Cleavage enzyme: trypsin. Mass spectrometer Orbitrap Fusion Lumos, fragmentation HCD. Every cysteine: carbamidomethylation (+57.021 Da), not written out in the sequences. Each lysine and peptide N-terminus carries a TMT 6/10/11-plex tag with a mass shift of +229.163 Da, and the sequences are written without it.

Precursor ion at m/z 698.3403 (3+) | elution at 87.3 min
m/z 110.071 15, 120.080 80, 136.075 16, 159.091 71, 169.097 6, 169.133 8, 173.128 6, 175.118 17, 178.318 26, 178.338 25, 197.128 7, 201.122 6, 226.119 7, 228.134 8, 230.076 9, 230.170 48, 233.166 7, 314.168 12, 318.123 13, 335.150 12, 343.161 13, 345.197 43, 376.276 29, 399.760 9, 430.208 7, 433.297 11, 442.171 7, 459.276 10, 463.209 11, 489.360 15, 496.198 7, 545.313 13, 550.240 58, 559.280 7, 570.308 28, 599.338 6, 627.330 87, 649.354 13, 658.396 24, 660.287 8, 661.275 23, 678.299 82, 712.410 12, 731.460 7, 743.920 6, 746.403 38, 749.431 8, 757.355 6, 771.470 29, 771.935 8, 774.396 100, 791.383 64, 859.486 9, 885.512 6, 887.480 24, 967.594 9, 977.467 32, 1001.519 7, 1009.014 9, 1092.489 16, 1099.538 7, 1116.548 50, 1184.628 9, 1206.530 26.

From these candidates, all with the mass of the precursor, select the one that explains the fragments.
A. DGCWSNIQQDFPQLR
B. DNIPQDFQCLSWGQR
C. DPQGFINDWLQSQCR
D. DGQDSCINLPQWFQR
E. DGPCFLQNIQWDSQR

Answer C: DPQGFINDWLQSQCR. Matching the b and y ions to the spectrum gives 2 for A, 3 for B, 16 for C, 2 for D and 2 for E.

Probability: 99%
Ion assignments: 175.118 y1 | 335.150 y2 | 463.209 y3 | 550.240 y4 | 678.299 y5 | 791.383 y6 | 977.467 y7 | 1092.489 y8 | 1206.530 y9 | 345.197 b1 | 570.308 b3 | 627.330 b4 | 774.396 b5 | 887.480 b6 | 1001.519 b7 | 1116.548 b8 | 318.123 y2-NH3 | 660.287 y5-H2O | 661.275 y5-NH3 | 599.338 a4 | 746.403 a5 | 859.486 a6 | 226.119 int PQ | 228.134 int IN | 230.076 int ND | 343.161 int IND | 430.208 int PQGF | 120.080 Imm-F | 159.091 Imm-W | 230.170 tag ion